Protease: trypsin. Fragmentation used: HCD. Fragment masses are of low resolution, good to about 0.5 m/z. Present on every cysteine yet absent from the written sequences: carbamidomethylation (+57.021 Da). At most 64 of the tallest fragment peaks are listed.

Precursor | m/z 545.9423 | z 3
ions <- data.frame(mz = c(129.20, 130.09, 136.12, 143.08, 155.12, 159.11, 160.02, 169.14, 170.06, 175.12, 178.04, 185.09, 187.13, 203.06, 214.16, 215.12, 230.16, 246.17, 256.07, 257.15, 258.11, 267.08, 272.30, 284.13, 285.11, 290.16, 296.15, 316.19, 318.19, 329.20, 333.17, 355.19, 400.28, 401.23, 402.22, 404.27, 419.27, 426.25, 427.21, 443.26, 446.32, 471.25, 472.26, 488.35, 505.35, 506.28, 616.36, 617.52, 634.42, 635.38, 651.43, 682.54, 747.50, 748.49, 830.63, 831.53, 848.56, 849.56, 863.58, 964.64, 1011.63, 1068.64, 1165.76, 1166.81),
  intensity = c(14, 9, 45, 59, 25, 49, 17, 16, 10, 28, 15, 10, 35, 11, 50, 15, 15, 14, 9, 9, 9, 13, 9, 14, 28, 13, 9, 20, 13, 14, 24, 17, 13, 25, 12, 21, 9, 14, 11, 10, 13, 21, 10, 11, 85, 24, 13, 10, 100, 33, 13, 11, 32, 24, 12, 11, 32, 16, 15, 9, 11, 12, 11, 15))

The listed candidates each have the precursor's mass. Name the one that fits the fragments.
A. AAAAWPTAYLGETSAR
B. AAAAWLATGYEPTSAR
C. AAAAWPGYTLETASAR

Candidate C.

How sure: 0.99
Ion assignments:
- imm. Y, 136.12
- b2, 143.08
- imm. W, 159.11
- y1, 175.12
- b3, 214.16
- y2, 246.17
- a4, 257.15
- b4, 285.11
- y3-NH3, 316.19
- y3, 333.17
- y4, 404.27
- a5, 443.26
- b5, 471.25
- y5, 505.35
- y6-H2O, 616.36
- y6, 634.42
- y6 iso1, 635.38
- y7 or y14++, 747.50
- y8, 848.56
- y8 iso1, 849.56
- y9, 1011.63
- y10, 1068.64
- y11, 1165.76